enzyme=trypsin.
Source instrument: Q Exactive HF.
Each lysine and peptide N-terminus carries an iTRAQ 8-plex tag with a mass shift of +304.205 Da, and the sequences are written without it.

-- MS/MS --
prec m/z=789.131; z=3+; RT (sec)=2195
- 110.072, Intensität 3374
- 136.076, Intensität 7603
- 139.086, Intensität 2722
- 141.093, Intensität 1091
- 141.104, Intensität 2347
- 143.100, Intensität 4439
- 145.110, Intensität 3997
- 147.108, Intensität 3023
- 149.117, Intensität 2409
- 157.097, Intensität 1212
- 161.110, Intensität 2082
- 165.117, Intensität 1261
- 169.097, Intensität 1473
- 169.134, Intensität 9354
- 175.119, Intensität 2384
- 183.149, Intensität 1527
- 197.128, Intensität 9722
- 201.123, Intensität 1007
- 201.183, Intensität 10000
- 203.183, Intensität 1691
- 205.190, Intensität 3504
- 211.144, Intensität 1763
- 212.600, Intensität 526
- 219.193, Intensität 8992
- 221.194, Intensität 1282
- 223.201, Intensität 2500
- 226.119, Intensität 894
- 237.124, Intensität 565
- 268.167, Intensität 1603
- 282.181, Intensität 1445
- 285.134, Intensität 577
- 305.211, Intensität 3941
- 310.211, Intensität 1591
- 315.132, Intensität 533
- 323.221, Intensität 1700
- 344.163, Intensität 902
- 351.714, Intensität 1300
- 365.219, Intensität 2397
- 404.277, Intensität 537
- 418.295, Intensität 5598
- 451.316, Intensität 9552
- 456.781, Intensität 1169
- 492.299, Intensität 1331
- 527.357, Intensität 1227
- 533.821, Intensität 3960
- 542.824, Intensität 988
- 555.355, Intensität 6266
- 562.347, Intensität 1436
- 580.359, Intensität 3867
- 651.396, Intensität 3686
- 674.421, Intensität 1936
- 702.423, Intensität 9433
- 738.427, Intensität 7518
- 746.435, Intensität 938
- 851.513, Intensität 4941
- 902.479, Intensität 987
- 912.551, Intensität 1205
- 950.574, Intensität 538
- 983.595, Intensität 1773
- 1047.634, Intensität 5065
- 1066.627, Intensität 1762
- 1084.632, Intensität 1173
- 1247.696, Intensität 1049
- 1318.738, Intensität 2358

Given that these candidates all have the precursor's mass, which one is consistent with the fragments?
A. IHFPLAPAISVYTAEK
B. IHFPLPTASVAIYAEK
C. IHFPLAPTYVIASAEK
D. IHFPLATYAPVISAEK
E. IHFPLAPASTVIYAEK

D, IHFPLATYAPVISAEK. For the b and y ions, the match counts are 11 for A, 9 for B, 12 for C, 19 for D and 11 for E.

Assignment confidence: secure, 99%
Assignments:
ion	m/z
immonium H	110.07
immonium Y	136.08
int AP	169.10
int PV-CO	169.13
int PL-CO	183.15
int PV	197.13
int IS	201.12
int PL	211.14
int APV	268.17
int PLA	282.18
int HF	285.13
tag ion	305.21
int PVI	310.21
b3++	351.71
b1	418.30
y1	451.32
b5++	456.78
b6++	492.30
a2	527.36
b7-H2O++	533.82
b7++	542.82
b2	555.36
y2-H2O	562.35
y2	580.36
y3	651.40
a3	674.42
b3	702.42
y4	738.43
y5	851.51
b5	912.55
y6	950.57
b6	983.60
y7	1047.63
b7-H2O	1066.63
b7	1084.63
b8	1247.70
b9	1318.74